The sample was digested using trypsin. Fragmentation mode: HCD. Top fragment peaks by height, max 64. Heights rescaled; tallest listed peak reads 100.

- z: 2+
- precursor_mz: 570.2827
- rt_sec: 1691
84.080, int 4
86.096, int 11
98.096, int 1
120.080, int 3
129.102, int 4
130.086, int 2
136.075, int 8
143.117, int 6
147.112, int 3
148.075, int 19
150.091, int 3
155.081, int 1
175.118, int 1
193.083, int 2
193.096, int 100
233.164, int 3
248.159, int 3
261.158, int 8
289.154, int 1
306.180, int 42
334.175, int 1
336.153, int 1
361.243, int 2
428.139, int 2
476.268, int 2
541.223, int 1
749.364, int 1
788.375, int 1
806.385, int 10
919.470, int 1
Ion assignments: y1 at 147.112; y2 at 248.159; y3 at 361.243; y4 at 476.268; y7 at 749.364; y8 at 806.385; y9 at 919.470; b2 at 334.175; y1-H2O at 129.102; y1-NH3 at 130.086; y8-H2O at 788.375; a1 at 193.096; a2 at 306.180; immonium K-NH3 at 84.080; immonium L/I at 86.096; immonium Y at 136.075
Match: [Carbamidomethyl]-YLGGTDDLTK - 75%
Measured neutral mass: 1138.551 Da